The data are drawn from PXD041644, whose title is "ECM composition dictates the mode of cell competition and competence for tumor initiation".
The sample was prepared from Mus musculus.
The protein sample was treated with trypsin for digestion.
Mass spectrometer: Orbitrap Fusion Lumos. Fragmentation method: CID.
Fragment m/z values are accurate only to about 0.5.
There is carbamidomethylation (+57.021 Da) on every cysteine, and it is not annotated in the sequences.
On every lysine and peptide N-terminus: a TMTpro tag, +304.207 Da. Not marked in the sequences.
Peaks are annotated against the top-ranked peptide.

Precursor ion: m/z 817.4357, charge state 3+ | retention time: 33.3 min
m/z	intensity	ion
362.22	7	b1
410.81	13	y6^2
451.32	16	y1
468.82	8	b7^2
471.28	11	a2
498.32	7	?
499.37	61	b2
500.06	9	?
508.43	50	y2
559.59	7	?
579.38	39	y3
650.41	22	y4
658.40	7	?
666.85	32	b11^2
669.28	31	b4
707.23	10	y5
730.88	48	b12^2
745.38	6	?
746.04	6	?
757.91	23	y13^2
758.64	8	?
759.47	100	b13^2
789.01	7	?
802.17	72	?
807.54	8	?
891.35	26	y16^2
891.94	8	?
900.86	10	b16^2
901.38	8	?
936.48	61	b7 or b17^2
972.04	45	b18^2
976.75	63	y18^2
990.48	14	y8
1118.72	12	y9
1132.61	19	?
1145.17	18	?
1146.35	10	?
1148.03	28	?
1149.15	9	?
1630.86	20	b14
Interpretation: GHP[Oxidation]GPP[Oxidation]GPP[Oxidation]GEQGLP[Oxidation]GAAGK
Posterior probability: 60%
Competing matches: none close